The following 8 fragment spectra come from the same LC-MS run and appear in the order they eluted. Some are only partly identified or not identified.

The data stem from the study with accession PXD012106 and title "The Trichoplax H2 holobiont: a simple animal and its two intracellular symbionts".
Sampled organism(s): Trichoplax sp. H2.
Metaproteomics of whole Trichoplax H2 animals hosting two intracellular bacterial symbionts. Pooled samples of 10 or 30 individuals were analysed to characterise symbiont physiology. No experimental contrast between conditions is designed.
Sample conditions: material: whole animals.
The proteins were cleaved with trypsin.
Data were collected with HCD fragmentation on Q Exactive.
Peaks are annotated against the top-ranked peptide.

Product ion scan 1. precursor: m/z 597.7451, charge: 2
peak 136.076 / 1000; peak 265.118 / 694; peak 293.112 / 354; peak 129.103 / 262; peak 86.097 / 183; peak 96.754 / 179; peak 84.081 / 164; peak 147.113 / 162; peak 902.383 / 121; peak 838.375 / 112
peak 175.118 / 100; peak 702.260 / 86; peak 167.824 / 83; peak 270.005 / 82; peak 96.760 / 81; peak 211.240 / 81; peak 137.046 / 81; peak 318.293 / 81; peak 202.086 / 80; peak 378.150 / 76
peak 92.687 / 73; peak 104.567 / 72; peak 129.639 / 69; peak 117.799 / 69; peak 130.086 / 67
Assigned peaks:
imm(K-17): 84.081
imm(L/I): 86.097
y1-18: 129.103
y1-17: 130.086
imm(Y): 136.076
y1: 147.113
a2: 265.118
b2: 293.112
y5: 702.260
y7-64: 838.375
y7: 902.383
Rank 1: YESLC(cam)TM(ox)M(ox)K, probability 90%

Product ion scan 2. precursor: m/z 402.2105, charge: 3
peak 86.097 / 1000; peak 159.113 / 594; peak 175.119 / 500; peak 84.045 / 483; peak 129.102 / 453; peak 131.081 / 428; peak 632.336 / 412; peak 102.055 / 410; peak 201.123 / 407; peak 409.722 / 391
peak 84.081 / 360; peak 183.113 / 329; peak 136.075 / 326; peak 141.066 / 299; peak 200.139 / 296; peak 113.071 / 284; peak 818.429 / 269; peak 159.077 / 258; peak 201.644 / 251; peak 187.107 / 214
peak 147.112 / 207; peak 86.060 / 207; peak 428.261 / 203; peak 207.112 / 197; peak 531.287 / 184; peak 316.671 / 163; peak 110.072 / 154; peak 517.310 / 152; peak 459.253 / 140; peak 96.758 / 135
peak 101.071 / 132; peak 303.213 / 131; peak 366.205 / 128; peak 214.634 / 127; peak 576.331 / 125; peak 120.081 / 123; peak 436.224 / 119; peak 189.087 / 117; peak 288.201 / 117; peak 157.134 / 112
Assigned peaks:
imm(E-18): 84.045
imm(K-17): 84.081
imm(E): 102.055
a2: 131.081
b2-18: 141.066
b2: 159.077
y1: 175.119
y3^2: 201.644
y2: 303.213
y5^2: 316.671
y6^2: 366.205
y7^2: 409.722
y8^2: 459.253
y4: 517.310
y5: 632.336
y7: 818.429
Rank 1: GTEVSVDDVKR, probability 99%

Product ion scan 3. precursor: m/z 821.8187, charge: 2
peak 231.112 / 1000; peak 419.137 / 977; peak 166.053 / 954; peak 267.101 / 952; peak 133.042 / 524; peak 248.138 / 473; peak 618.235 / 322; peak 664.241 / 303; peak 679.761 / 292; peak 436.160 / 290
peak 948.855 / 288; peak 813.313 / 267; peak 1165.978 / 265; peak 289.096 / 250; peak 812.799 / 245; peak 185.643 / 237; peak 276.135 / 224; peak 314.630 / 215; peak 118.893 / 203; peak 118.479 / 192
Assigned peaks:
imm(C(cam)): 133.042
y1: 166.053
a2: 248.138
y2: 267.101
b2: 276.135
C(cam)Q internal: 289.096
b3-17: 419.137
b3: 436.160
b5-17: 618.235
y5: 664.241
b11-18^2: 679.761
p-18^2: 812.799
p-17^2: 813.313
Rank 1: QFC(cam)QANTEHMETM(ox), probability 90%

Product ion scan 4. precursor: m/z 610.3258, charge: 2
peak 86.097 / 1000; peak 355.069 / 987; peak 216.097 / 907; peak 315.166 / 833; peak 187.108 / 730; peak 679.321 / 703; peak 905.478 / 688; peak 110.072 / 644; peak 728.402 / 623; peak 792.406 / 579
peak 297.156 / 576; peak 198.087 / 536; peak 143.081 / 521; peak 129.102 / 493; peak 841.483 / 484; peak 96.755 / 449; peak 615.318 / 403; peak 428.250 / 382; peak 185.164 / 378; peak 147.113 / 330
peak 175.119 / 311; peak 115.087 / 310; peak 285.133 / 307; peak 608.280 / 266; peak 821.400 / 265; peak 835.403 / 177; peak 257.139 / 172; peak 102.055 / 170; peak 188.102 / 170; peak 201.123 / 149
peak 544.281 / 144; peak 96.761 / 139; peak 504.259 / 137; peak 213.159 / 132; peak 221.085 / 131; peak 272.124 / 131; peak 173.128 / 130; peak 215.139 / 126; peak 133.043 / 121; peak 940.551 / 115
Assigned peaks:
imm(L/I): 86.097
TV-28 internal: 173.128
y1: 175.119
VL-28 internal: 185.164
a2: 188.102
b2-18: 198.087
TV internal: 201.123
VL internal: 213.159
b2: 216.097
b3-18: 297.156
b3: 315.166
b4: 428.250
y5-64: 544.281
y5: 608.280
y6-64: 615.318
y6: 679.321
y7-64: 728.402
y7: 792.406
y8-64: 841.483
y8: 905.478
y9-64: 940.551
Rank 1: NTVLIASM(ox)QAR, probability 99%

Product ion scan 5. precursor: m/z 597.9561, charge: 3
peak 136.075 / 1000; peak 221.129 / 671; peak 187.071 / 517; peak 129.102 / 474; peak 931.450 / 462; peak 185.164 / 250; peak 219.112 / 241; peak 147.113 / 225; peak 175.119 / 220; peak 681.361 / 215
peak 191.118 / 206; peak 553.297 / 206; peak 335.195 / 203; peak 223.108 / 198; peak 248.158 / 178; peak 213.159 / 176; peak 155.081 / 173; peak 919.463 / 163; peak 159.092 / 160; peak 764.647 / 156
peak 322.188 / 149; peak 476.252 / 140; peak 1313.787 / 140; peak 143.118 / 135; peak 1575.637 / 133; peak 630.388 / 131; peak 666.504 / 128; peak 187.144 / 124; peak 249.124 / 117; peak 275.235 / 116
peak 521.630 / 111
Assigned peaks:
y1-18: 129.102
imm(Y): 136.075
y1: 147.113
PG internal: 155.081
y3-18^2: 159.092
a2: 191.118
b2: 219.112
y2: 248.158
y3: 335.195
y5: 553.297
y6: 681.361
y8: 931.450
Rank 1: FANSPGSTVSYQAFSTK, probability 90%

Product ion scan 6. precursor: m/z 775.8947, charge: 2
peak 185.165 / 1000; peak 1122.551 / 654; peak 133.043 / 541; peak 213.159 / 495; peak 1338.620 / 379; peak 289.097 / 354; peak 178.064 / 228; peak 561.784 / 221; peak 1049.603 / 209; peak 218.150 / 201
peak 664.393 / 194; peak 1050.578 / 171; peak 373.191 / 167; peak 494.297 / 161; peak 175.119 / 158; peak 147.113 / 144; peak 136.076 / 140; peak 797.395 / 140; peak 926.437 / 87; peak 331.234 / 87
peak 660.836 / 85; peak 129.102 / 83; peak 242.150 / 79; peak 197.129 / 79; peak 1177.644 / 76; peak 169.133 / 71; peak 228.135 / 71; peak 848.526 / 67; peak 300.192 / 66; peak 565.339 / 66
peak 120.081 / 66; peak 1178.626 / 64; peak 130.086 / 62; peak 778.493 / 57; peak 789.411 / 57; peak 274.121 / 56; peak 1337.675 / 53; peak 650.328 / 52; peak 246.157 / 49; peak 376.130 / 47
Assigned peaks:
imm(F): 120.081
PV-28 internal: 169.133
y1: 175.119
a2: 185.165
PV internal: 197.129
b2: 213.159
b3: 300.192
y9^2: 561.784
y5: 650.328
y6: 797.395
y7: 926.437
y9: 1122.551
y11: 1338.620
Rank 1: IVSEPVEFAQEFR, probability 99%
Another precursor seems to contribute: VLC(cam)QSNAIVAYLAK (2+), giving y1 147.113, y2 218.150, y3 331.234, b3 373.191, y4 494.297, y8 848.526, y10 1049.603

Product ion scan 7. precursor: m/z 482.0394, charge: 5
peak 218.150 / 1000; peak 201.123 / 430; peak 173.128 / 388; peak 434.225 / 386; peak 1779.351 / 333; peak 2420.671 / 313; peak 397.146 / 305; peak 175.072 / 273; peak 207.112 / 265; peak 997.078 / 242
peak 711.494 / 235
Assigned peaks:
b2: 175.072
y2-17: 201.123
y2: 218.150
SGHD internal: 397.146
y4: 434.225
Rank 1: SSLLDAISGHDPHHAISSFSEAK, probability 60%; else anything else, probability 40%

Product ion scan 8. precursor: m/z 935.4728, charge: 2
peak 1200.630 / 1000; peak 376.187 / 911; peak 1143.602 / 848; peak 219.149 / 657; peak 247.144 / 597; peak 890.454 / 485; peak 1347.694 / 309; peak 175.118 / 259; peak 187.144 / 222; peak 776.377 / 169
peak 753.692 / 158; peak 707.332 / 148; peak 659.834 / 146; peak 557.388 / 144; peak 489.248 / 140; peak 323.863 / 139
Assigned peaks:
y1: 175.118
a2: 219.149
b2: 247.144
b3: 376.187
y8: 890.454
y11: 1143.602
y12: 1200.630
y13: 1347.694
Rank 1: FVEFFGPGVSELSIADR, probability 90%